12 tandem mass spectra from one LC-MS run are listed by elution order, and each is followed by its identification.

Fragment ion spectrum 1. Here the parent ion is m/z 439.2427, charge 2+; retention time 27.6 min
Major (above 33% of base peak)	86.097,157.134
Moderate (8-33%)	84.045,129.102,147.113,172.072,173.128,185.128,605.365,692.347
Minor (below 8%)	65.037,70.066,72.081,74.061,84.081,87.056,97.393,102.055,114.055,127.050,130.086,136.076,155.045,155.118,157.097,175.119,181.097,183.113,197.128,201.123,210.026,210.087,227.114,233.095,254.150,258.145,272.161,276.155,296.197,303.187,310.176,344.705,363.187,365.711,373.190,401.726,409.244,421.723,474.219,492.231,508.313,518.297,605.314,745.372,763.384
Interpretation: GNTPVVYK
Confidence: good
Other contenders: -
Mods: none
Residues the ladder does not order: G1-N2
Matched peaks: [(147.113, "y1"), (310.176, "y2"), (409.244, "y3"), (508.313, "y4"), (605.365, "y5"), (303.187, "y5^2"), (172.072, "b2"), (129.102, "y1-H2O"), (130.086, "y1-NH3"), (344.705, "y6-H2O^2"), (401.726, "y7-H2O^2"), (155.045, "b2-NH3"), (296.197, "int PVV"), (70.066, "immonium P"), (72.081, "immonium V"), (74.061, "immonium T"), (84.081, "immonium K-NH3"), (87.056, "immonium N"), (136.076, "immonium Y")]
Apparently also in the isolation window: LASLESEK/2 at m/z 438.74, with b2 185.128, b3 272.161, y2 276.155, y3 363.187, y4 492.231, y5 605.314, y6 692.347, y7 763.384

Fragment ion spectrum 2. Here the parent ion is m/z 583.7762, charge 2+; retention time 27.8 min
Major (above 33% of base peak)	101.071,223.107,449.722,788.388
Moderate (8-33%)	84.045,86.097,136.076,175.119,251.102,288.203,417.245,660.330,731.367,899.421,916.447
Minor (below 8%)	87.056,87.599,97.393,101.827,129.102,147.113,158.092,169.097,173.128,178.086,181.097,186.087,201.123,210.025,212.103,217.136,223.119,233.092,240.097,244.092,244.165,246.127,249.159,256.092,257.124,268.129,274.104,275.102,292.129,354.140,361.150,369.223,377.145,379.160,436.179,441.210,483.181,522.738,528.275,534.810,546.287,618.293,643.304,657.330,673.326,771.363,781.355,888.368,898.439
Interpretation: SYQGANEEIR
Confidence: firm
Other contenders: -
Mods: none
Species: Porites lobata
Residues the ladder does not order: S1-Y2
Matched peaks: [(175.119, "y1"), (288.203, "y2"), (417.245, "y3"), (546.287, "y4"), (660.330, "y5"), (731.367, "y6"), (788.388, "y7"), (916.447, "y8"), (251.102, "b2"), (379.160, "b3"), (436.179, "b4"), (158.092, "y1-NH3"), (528.275, "y4-H2O"), (643.304, "y5-NH3"), (771.363, "y7-NH3"), (898.439, "y8-H2O"), (899.421, "y8-NH3"), (449.722, "y8-H2O^2"), (233.092, "b2-H2O"), (361.150, "b3-H2O"), (223.107, "a2"), (186.087, "int QG"), (244.092, "int NE"), (257.124, "int QGA"), (292.129, "int YQ"), (84.045, "immonium E-H2O"), (86.097, "immonium L/I"), (87.056, "immonium N"), (101.071, "immonium Q"), (136.076, "immonium Y")]

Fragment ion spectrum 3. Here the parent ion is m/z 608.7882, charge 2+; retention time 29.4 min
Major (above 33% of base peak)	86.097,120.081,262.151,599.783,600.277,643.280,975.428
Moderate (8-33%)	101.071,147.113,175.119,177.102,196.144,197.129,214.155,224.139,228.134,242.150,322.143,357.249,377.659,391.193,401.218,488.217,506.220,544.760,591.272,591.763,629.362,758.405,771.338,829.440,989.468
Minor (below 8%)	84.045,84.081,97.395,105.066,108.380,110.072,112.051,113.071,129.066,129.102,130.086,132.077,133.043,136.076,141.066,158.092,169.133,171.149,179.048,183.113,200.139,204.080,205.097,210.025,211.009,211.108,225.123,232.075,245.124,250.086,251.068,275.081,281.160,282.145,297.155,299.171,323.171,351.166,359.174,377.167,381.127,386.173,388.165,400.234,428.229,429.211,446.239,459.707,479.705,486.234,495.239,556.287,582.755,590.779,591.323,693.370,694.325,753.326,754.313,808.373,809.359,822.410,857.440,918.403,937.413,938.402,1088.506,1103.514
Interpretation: QLGFQHDESR
Confidence: firm
Other contenders: -
Mods: none
Species: Porites lobata
Residues the ladder does not order: none
Matched peaks: [(175.119, "y1"), (262.151, "y2"), (391.193, "y3"), (506.220, "y4"), (643.280, "y5"), (322.143, "y5^2"), (771.338, "y6"), (386.173, "y6^2"), (918.403, "y7"), (459.707, "y7^2"), (975.428, "y8"), (488.217, "y8^2"), (1088.506, "y9"), (544.760, "y9^2"), (242.150, "b2"), (299.171, "b3"), (446.239, "b4"), (158.092, "y1-NH3"), (245.124, "y2-NH3"), (753.326, "y6-H2O"), (754.313, "y6-NH3"), (377.167, "y6-H2O^2"), (377.659, "y6-NH3^2"), (479.705, "y8-NH3^2"), (224.139, "b2-H2O"), (225.123, "b2-NH3"), (281.160, "b3-H2O"), (282.145, "b3-NH3"), (428.229, "b4-H2O"), (429.211, "b4-NH3"), (556.287, "b5-H2O"), (694.325, "b6-NH3"), (808.373, "b7-H2O"), (809.359, "b7-NH3"), (937.413, "b8-H2O"), (938.402, "b8-NH3"), (101.071, "a1"), (214.155, "a2"), (599.783, "parent-H2O^2"), (600.277, "parent-NH3^2"), (177.102, "int GF-CO"), (205.097, "int GF"), (84.045, "immonium E-H2O"), (86.097, "immonium L/I"), (110.072, "immonium H"), (120.081, "immonium F")]

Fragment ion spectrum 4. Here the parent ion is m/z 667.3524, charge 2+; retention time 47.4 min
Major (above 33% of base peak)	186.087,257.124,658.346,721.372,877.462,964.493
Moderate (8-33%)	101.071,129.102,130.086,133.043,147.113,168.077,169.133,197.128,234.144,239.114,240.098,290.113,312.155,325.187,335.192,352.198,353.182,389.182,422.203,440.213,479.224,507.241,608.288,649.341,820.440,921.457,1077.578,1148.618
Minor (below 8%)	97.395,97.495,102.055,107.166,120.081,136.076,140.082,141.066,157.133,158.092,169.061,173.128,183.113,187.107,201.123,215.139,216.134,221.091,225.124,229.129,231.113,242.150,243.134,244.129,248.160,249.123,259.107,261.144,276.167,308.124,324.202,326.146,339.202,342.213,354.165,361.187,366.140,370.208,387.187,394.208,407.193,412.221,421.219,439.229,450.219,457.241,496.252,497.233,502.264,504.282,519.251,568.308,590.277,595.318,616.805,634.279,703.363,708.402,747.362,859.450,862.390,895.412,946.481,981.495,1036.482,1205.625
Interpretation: QGALSGVLTGDTSK
Confidence: firm
Other contenders: -
Mods: none
Species: Porites lobata
Residues the ladder does not order: none
Matched peaks: [(147.113, "y1"), (234.144, "y2"), (335.192, "y3"), (450.219, "y4"), (507.241, "y5"), (608.288, "y6"), (721.372, "y7"), (361.187, "y7^2"), (820.440, "y8"), (877.462, "y9"), (964.493, "y10"), (1077.578, "y11"), (1148.618, "y12"), (1205.625, "y13"), (186.087, "b2"), (257.124, "b3"), (370.208, "b4"), (457.241, "b5"), (129.102, "y1-H2O"), (130.086, "y1-NH3"), (216.134, "y2-H2O"), (590.277, "y6-H2O"), (703.363, "y7-H2O"), (859.450, "y9-H2O"), (946.481, "y10-H2O"), (168.077, "b2-H2O"), (169.061, "b2-NH3"), (239.114, "b3-H2O"), (240.098, "b3-NH3"), (352.198, "b4-H2O"), (353.182, "b4-NH3"), (440.213, "b5-NH3"), (496.252, "b6-H2O"), (497.233, "b6-NH3"), (595.318, "b7-H2O"), (708.402, "b8-H2O"), (981.495, "b11-H2O"), (101.071, "a1"), (158.092, "a2"), (229.129, "a3"), (342.213, "a4"), (658.346, "parent-H2O^2"), (173.128, "int LS-CO"), (183.113, "int LS-H2O"), (197.128, "int LT-H2O"), (201.123, "int LS"), (215.139, "int LT"), (242.150, "int GAL"), (244.129, "int SGV"), (387.187, "int LTGD")]

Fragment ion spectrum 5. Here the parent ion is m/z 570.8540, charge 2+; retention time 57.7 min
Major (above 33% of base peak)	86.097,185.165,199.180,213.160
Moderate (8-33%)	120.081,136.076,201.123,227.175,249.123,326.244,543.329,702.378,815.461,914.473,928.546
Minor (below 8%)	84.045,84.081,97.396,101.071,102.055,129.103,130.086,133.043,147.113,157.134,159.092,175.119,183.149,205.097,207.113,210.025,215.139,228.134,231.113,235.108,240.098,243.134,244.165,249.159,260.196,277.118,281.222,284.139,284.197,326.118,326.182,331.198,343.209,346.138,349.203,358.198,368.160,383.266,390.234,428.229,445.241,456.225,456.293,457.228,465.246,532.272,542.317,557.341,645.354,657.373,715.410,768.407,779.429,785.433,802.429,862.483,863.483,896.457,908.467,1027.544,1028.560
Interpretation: IVILGISNSPK
Confidence: firm
Other contenders: -
Mods: none
Species: Porites lobata
Residues the ladder does not order: I1-V2
Matched peaks: [(147.113, "y1"), (244.165, "y2"), (331.198, "y3"), (445.241, "y4"), (532.272, "y5"), (645.354, "y6"), (702.378, "y7"), (815.461, "y8"), (928.546, "y9"), (213.160, "b2"), (326.244, "b3"), (129.103, "y1-H2O"), (130.086, "y1-NH3"), (185.165, "a2"), (199.180, "int IL-CO"), (201.123, "int IS"), (227.175, "int IL"), (284.197, "int ILG"), (383.266, "int VILG"), (84.081, "immonium K-NH3"), (86.097, "immonium L/I")]
Apparently also in the isolation window: EFFGTTLPAR/2 at m/z 569.80, with y1 175.119, b2 277.118, y3 343.209, y4 456.293, y5 557.341, y7 715.410, y8 862.483

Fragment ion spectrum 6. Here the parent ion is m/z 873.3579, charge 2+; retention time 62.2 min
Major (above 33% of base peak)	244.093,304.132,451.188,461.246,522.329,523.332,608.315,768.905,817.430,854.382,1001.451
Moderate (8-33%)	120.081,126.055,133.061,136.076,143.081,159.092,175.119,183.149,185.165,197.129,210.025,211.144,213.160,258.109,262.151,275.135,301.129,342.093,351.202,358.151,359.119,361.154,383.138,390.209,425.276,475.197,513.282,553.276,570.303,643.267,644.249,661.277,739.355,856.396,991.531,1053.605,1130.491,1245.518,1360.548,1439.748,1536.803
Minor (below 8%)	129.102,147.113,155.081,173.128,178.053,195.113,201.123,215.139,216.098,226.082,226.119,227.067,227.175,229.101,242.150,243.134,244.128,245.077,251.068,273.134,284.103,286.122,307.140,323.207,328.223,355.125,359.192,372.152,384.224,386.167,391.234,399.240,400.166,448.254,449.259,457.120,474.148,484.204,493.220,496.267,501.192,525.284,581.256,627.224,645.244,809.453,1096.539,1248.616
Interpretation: AADQDDEFDMFAQSR
Confidence: firm
Other contenders: -
Mods: none
Species: Porites lobata
Residues the ladder does not order: none
Matched peaks: [(175.119, "y1"), (262.151, "y2"), (390.209, "y3"), (461.246, "y4"), (608.315, "y5"), (739.355, "y6"), (854.382, "y7"), (1001.451, "y8"), (1130.491, "y9"), (1245.518, "y10"), (1360.548, "y11"), (143.081, "b2"), (258.109, "b3"), (386.167, "b4"), (501.192, "b5"), (359.119, "int DQD"), (474.148, "int DQDD"), (120.081, "immonium F")]

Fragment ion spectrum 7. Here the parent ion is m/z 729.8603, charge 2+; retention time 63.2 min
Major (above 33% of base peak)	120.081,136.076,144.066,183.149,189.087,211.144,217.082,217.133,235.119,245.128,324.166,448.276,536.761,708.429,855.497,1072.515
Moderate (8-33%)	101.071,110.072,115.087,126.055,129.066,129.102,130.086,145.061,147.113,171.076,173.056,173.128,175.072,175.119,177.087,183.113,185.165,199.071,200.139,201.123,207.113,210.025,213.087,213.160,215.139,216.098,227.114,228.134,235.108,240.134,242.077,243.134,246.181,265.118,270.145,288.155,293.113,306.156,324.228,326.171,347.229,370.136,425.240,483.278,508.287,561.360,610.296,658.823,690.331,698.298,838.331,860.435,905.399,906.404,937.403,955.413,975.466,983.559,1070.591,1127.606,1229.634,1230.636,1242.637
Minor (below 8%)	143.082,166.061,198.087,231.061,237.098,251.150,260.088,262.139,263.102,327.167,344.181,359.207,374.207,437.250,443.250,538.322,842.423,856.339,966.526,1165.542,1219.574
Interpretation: AAPFPDGLAEDIDK
Confidence: firm
Other contenders: -
Mods: none
Species: Porites lobata
Residues the ladder does not order: G7-L8, A9-I12
Matched peaks: [(147.113, "y1"), (262.139, "y2"), (690.331, "y6"), (860.435, "y8"), (975.466, "y9"), (1072.515, "y10"), (536.761, "y10^2"), (1219.574, "y11"), (610.296, "y11^2"), (658.823, "y12^2"), (143.082, "b2"), (240.134, "b3"), (129.102, "y1-H2O"), (130.086, "y1-NH3"), (842.423, "y8-H2O"), (115.087, "a2"), (120.081, "immonium F")]

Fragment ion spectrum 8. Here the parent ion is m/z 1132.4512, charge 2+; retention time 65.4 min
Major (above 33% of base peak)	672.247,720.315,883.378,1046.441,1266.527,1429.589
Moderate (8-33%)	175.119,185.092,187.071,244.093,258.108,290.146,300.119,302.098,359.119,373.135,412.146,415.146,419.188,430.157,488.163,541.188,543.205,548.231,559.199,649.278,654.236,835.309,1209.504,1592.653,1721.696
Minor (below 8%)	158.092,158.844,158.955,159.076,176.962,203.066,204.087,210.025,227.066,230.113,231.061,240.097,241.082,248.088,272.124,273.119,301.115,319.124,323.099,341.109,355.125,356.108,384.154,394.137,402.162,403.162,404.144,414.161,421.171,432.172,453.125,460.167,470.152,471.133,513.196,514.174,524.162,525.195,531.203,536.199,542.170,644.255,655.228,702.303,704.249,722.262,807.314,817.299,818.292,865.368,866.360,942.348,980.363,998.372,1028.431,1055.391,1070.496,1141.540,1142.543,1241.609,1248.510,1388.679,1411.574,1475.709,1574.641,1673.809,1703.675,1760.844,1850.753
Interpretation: (+42.01)-AADDQEYYGYYYATEEDR
Confidence: firm
Other contenders: -
Mods: acetylation on the N-terminus
Species: Porites lobata
Residues the ladder does not order: A1-A2
Matched peaks: [(175.119, "y1"), (290.146, "y2"), (419.188, "y3"), (548.231, "y4"), (649.278, "y5"), (720.315, "y6"), (883.378, "y7"), (1046.441, "y8"), (1209.504, "y9"), (1266.527, "y10"), (1429.589, "y11"), (1592.653, "y12"), (1721.696, "y13"), (185.092, "b2"), (300.119, "b3"), (415.146, "b4"), (543.205, "b5"), (672.247, "b6"), (835.309, "b7"), (998.372, "b8"), (1055.391, "b9"), (158.092, "y1-NH3"), (273.119, "y2-NH3"), (402.162, "y3-NH3"), (531.203, "y4-NH3"), (702.303, "y6-H2O"), (865.368, "y7-H2O"), (1028.431, "y8-H2O"), (1248.510, "y10-H2O"), (1411.574, "y11-H2O"), (1574.641, "y12-H2O"), (1703.675, "y13-H2O"), (525.195, "b5-H2O"), (654.236, "b6-H2O"), (817.299, "b7-H2O"), (980.363, "b8-H2O"), (272.124, "a3"), (644.255, "a6"), (807.314, "a7"), (159.076, "int AD-CO"), (187.071, "int AD"), (203.066, "int DD-CO"), (230.113, "int QE-CO"), (231.061, "int DD"), (240.097, "int QE-H2O"), (244.093, "int DQ"), (258.108, "int QE"), (302.098, "int ADD"), (355.125, "int DQE-H2O"), (359.119, "int DDQ"), (373.135, "int DQE"), (384.154, "int YYG"), (403.162, "int QEY-H2O"), (421.171, "int QEY"), (430.157, "int ADDQ"), (488.163, "int DDQE"), (513.196, "int EYYG"), (536.199, "int DQEY")]

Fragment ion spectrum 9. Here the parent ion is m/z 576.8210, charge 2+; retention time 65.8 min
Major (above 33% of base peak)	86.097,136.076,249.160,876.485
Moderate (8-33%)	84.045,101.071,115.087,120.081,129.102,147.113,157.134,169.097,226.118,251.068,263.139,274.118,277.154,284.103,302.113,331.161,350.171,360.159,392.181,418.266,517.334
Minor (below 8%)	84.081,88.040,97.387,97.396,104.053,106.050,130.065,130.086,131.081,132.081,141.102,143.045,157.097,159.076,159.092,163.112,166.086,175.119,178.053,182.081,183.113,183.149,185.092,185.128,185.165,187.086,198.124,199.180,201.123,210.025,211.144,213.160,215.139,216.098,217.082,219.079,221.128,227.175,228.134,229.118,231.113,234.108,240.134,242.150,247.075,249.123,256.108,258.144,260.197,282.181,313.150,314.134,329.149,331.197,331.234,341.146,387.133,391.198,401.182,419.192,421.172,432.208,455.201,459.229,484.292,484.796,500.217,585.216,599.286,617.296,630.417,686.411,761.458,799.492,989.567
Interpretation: YIDMIVSAIK
Confidence: firm
Other contenders: -
Mods: none
Species: Porites lobata
Residues the ladder does not order: none
Matched peaks: [(147.113, "y1"), (260.197, "y2"), (331.234, "y3"), (418.266, "y4"), (517.334, "y5"), (630.417, "y6"), (761.458, "y7"), (876.485, "y8"), (989.567, "y9"), (277.154, "b2"), (392.181, "b3"), (129.102, "y1-H2O"), (130.086, "y1-NH3"), (249.160, "a2"), (131.081, "int SA-CO"), (159.076, "int SA"), (185.165, "int IV-CO"), (201.123, "int ID-CO"), (213.160, "int IV"), (219.079, "int DM-CO"), (229.118, "int ID"), (240.134, "int VSA-H2O"), (247.075, "int DM"), (258.144, "int VSA"), (360.159, "int IDM"), (459.229, "int DMIV"), (84.081, "immonium K-NH3"), (86.097, "immonium L/I"), (88.040, "immonium D"), (104.053, "immonium M"), (136.076, "immonium Y")]
Apparently also in the isolation window: AIPAILEIPSK/2 at m/z 576.36, with b2 185.128, b3 282.181, y3 331.197, y6 686.411, y7 799.492

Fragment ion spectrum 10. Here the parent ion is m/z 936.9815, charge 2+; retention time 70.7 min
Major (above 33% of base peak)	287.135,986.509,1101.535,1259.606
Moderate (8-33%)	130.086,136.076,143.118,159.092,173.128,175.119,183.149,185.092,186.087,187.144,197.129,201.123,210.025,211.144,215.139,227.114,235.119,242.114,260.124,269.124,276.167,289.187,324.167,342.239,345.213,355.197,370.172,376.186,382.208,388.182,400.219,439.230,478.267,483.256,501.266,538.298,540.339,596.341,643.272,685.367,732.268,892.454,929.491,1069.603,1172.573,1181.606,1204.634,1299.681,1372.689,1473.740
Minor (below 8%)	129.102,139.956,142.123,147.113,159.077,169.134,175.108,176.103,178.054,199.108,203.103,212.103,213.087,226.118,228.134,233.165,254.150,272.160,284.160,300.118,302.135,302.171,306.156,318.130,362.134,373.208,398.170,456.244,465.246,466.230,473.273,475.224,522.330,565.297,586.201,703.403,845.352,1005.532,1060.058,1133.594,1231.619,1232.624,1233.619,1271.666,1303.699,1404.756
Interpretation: ITGQTISADGPFFVYTR
Confidence: firm
Other contenders: -
Mods: none
Species: Porites lobata
Residues the ladder does not order: I1-T2, P11-F12
Matched peaks: [(175.119, "y1"), (276.167, "y2"), (439.230, "y3"), (538.298, "y4"), (685.367, "y5"), (929.491, "y7"), (986.509, "y8"), (1101.535, "y9"), (1172.573, "y10"), (1259.606, "y11"), (1372.689, "y12"), (1473.740, "y13"), (215.139, "b2"), (272.160, "b3"), (400.219, "b4"), (501.266, "b5"), (197.129, "b2-H2O"), (254.150, "b3-H2O"), (382.208, "b4-H2O"), (483.256, "b5-H2O"), (596.341, "b6-H2O"), (187.144, "a2"), (473.273, "a5"), (159.077, "int TG"), (173.128, "int IS-CO"), (186.087, "int GQ"), (201.123, "int IS"), (269.124, "int TGQ-H2O"), (284.160, "int TIS-H2O"), (287.135, "int TGQ"), (302.171, "int TIS"), (373.208, "int TISA"), (388.182, "int TGQT"), (136.076, "immonium Y")]

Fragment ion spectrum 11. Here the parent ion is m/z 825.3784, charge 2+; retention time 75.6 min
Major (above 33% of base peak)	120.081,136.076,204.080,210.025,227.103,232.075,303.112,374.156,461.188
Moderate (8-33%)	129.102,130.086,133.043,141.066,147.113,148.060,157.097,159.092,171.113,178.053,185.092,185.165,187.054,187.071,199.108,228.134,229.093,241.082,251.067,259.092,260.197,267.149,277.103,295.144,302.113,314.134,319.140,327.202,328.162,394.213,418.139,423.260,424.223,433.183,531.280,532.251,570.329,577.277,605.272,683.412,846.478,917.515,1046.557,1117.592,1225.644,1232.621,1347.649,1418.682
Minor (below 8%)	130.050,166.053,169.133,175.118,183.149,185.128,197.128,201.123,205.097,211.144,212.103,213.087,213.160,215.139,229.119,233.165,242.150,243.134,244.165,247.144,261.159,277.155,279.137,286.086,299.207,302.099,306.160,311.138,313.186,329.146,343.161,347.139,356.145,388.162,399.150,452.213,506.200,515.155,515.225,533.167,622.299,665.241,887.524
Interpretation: C(+57.02)AADDAEAYIFYLK
Confidence: firm
Other contenders: -
Mods: carbamidomethylation on C1
Species: Porites lobata
Residues the ladder does not order: C1-A2
Matched peaks: [(147.113, "y1"), (260.197, "y2"), (423.260, "y3"), (570.329, "y4"), (683.412, "y5"), (846.478, "y6"), (917.515, "y7"), (1046.557, "y8"), (1117.592, "y9"), (1232.621, "y10"), (1347.649, "y11"), (1418.682, "y12"), (232.075, "b2"), (303.112, "b3"), (418.139, "b4"), (533.167, "b5"), (129.102, "y1-H2O"), (130.086, "y1-NH3"), (515.155, "b5-H2O"), (133.043, "a1"), (204.080, "a2"), (302.099, "int ADD"), (424.223, "int YIF"), (120.081, "immonium F"), (136.076, "immonium Y")]

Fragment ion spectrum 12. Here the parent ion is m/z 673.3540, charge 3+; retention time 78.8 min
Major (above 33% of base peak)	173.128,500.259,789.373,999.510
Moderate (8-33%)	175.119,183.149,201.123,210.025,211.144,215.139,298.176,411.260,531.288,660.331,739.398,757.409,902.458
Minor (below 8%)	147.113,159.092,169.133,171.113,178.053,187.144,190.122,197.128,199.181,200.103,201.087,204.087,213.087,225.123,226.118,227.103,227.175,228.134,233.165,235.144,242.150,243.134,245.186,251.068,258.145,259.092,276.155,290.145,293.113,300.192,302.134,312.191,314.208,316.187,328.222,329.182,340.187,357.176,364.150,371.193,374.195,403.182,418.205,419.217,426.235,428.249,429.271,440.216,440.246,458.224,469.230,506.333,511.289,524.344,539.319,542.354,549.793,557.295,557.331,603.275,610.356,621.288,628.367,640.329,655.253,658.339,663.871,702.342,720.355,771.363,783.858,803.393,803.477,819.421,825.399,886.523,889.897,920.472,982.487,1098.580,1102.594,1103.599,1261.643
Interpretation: TVVSGLAEYVPLEELQDR
Confidence: firm
Other contenders: -
Mods: none
Species: Porites lobata
Residues the ladder does not order: T1-V2, S4-L6
Matched peaks: [(175.119, "y1"), (290.145, "y2"), (418.205, "y3"), (531.288, "y4"), (660.331, "y5"), (789.373, "y6"), (902.458, "y7"), (999.510, "y8"), (500.259, "y8^2"), (1098.580, "y9"), (549.793, "y9^2"), (1261.643, "y10"), (201.123, "b2"), (300.192, "b3"), (557.331, "b6"), (628.367, "b7"), (757.409, "b8"), (920.472, "b9"), (771.363, "y6-H2O"), (982.487, "y8-NH3"), (426.235, "b5-H2O"), (539.319, "b6-H2O"), (610.356, "b7-H2O"), (739.398, "b8-H2O"), (173.128, "a2"), (169.133, "int VP-CO"), (171.113, "int GL"), (183.149, "int PL-CO"), (197.128, "int VP"), (201.087, "int AE"), (211.144, "int PL"), (215.139, "int LE-CO"), (225.123, "int LE-H2O"), (242.150, "int LQ"), (243.134, "int LE"), (258.145, "int SGL"), (259.092, "int EE"), (293.113, "int EY"), (329.182, "int SGLA"), (340.187, "int PLE"), (357.176, "int LQD"), (364.150, "int AEY"), (371.193, "int ELQ"), (469.230, "int PLEE")]

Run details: Sampled organism(s): Porites lobata. Conditions of this sample: material: coral fragment; extract: host S9 post-mitochondrial protein fraction, tryptic digest. The proteins had been digested by trypsin. Instrument: Q Exactive, HCD.